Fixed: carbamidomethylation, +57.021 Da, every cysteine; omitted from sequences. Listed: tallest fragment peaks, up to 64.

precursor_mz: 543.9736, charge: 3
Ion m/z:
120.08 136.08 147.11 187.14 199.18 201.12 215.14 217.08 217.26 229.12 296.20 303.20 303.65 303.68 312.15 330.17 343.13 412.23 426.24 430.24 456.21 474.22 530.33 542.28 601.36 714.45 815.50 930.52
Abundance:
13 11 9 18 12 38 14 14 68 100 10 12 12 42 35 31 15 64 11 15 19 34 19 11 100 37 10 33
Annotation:
- 147.11: y1
- 303.20: y3
- 530.33: y5
- 601.36: y6
- 714.45: y7
- 815.50: y8
- 930.52: y9
- 474.22: b5
- 343.13: b4-H2O
- 456.21: b5-H2O
- 312.15: int. SEI-H2O
- 330.17: int. SEI
Plausible peptides:
1) SGSEILLDTLANLGVK | 0.99
PTMs: none; Precursor error: +0.3 ppm; Explained intensity: 44%; Bonds covered: 8 of 15; Measured neutral mass: 1628.899 Da

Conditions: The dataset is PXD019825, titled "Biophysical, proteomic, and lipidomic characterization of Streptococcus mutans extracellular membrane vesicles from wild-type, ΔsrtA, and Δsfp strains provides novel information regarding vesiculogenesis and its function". The sample was prepared from Streptococcus mutans serotype C. Streptococcus mutans wild type and deletion mutants of sortase A and the 4'-phosphopantetheinyl transferase Sfp were compared. These runs are the proteomes of cytoplasmic membrane preparations from each strain. The design tests how the gene deletions change the membrane proteome. Digestion enzyme: trypsin. Instrument | Q Exactive HF.